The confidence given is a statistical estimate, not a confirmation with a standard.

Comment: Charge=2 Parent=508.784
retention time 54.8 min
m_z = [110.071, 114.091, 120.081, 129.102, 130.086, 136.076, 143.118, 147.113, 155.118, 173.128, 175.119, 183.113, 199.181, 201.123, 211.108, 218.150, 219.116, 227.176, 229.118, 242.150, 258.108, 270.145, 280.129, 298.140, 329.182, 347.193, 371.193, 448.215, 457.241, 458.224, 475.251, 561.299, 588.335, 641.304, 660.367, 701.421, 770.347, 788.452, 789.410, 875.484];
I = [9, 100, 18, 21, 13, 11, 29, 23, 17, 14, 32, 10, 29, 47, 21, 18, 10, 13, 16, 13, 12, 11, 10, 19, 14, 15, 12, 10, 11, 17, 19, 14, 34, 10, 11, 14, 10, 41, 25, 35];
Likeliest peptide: [+42.0106]-VSSLLQEAK [0.99]
Formula: C44H77N11O16 | Theoretical neutral mass: 1015.5550 Da | Backbone bonds with an ion: 8 of 8 | Protein match: Formimidoyltransferase-cyclodeaminase (FTCD, O95954) | Position in protein: 518-526 | Protein's organism: Homo sapiens | Order taken from the database: none
Assignments: a1 (114.091); y1-18 (129.102); y1-17 (130.086); y1 (147.113); internal LL-28 (199.181); a2 (201.123); b2-18 (211.108); y2 (218.150); internal LL (227.176); b2 (229.118); internal LQ (242.150); internal QE (258.108); b3-18 (298.140); y3-18 (329.182); y3 (347.193); internal LQE (371.193); y4-18 (457.241); y4-17 (458.224); y4 (475.251); y5 (588.335); y6 (701.421); y7 (788.452); y8 (875.484)

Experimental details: The sample originates from Homo sapiens. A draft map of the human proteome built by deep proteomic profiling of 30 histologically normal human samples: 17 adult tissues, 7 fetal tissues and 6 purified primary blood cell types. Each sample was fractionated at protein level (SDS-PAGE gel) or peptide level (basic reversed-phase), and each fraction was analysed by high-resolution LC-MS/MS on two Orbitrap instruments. Conditions of this sample: clinical group: histologically normal; time: adult; material: liver; extract: SDS-PAGE gel protein fractionation; method: gel fractionation, LTQ Orbitrap Elite; fraction: 10. The digesting enzyme was trypsin. The method of fragmentation was HCD.